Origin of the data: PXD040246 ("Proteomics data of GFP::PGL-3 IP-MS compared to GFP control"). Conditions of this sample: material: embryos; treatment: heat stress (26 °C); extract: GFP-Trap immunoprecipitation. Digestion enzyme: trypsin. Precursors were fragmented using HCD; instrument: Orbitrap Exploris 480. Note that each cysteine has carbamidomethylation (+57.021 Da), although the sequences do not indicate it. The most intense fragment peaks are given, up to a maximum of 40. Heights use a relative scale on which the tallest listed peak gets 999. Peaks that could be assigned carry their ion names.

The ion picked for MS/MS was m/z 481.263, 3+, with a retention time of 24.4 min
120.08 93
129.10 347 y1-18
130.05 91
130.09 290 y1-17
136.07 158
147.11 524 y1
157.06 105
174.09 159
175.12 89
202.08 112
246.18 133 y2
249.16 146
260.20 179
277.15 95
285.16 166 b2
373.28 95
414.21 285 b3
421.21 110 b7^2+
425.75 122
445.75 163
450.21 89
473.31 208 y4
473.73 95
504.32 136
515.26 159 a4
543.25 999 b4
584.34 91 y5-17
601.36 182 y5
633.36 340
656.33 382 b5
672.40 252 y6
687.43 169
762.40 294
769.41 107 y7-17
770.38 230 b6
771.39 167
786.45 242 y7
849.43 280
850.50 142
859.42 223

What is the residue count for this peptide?
The peptide is 12 residues long.

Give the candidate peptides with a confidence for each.
  RQEELNAQNLVK - 99%

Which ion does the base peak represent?
m/z 543.25, ion b4, the first 4 residues (RQEE), charge 1+.

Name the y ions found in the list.
y1, y2, y4, y5, y6 and y7.